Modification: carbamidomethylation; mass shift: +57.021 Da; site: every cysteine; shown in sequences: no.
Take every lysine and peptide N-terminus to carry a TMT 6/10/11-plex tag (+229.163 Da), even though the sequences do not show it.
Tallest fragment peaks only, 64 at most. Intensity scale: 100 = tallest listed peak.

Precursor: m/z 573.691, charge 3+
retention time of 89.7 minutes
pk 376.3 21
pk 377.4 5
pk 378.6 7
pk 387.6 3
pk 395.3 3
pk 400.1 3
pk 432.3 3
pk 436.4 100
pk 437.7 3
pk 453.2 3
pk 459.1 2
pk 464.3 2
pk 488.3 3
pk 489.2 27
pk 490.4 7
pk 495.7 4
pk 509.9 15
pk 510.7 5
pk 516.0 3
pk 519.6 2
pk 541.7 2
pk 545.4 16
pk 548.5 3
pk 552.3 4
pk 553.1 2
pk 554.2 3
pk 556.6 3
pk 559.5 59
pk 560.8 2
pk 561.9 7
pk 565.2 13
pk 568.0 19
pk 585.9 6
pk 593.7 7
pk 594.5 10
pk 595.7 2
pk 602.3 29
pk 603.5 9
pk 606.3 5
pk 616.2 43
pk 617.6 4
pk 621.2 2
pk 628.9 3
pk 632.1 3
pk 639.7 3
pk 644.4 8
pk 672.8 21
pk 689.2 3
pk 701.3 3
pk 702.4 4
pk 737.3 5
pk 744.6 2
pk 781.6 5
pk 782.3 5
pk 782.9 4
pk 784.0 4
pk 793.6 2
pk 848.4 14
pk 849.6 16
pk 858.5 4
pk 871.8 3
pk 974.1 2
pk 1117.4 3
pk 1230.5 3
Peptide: RAIGEDFVLLK, 99%
Intensity explained: 63%; Backbone bonds with an ion: 5 of 10; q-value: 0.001; Order not fixed by the main ion series: R1-D6
Annotated peaks: b6++ at 436.4, b8++ at 559.5, b9++ at 616.2, y3 at 602.3, y2 at 489.2, y1 at 376.3, b10++ at 672.8, precursor-H2O+++ at 568.0, b7++ at 509.9, y5 at 848.4, y2 13C at 490.4, y1 13C at 377.4, b3-H2O at 552.3, y4 at 701.3, b8 at 1117.4, b9 at 1230.5

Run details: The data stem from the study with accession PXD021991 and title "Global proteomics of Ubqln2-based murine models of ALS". Species in the dataset: Homo sapiens and Mus musculus. Experimental condition: material: hippocampus; tmt channels: Ubqln2 knockout and wild type littermates mixed; method: TMT10-plex SPS-MS3, Orbitrap Fusion; fraction: 1. Protease used: trypsin. The peptide ions were fragmented by CID. Fragment masses are of low resolution, good to about 0.5 m/z.